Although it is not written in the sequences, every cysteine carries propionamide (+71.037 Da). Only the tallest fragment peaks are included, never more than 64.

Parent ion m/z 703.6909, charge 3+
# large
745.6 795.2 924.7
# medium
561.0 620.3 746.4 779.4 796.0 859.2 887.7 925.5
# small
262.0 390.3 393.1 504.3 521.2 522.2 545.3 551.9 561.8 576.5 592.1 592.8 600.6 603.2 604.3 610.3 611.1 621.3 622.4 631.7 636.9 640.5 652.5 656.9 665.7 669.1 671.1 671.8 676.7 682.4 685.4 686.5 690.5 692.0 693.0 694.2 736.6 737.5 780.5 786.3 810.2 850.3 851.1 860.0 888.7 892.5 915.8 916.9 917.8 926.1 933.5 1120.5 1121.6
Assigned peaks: y5 (545.3), y6 +H (682.4), y7 +P (779.4), y8 +I (892.5), y11²⁺ +GTT (576.5), y14²⁺ +PLQ (745.6), y15²⁺ +V (795.2), y16²⁺ +Q (859.2), y17²⁺ +M (924.7), b2 +NM(ox) (262.0), b3 +M (393.1), b4 +Q (521.2), b5 +V (620.3), b4-NH3 (504.3), b5-NH3 (603.2), b4 iso1 (522.2), b5-NH3 iso1 (604.3), b5 iso1 (621.3), y7 iso1 (780.5)
Assignment: NM(ox)MQVPLQGTTIPHDVVGR (0.98)
PTMs: oxidation on M2 | Chemical formula: C89H149N27O28S2 | Calculated mass: 2108.0507 Da | Precursor error: +0.1 ppm | Matched intensity: 57% | Cleavages seen: 9 of 18 | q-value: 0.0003 | Neutral mass: 2108.051 Da

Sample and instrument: Sample details: run type: fraction series; organism: Methanosaeta and Candidatus Velamenicoccus archaeovorus (enrichment culture); material: cells; medium: methanogenic medium with limonene as carbon source; extract: 10 000 S pellet (10kS cells); fraction: gel slice 10. Protease: trypsin. MS2 spectra: CID, acquired on LTQ Orbitrap Velos. Fragment m/z values are accurate only to about 0.5.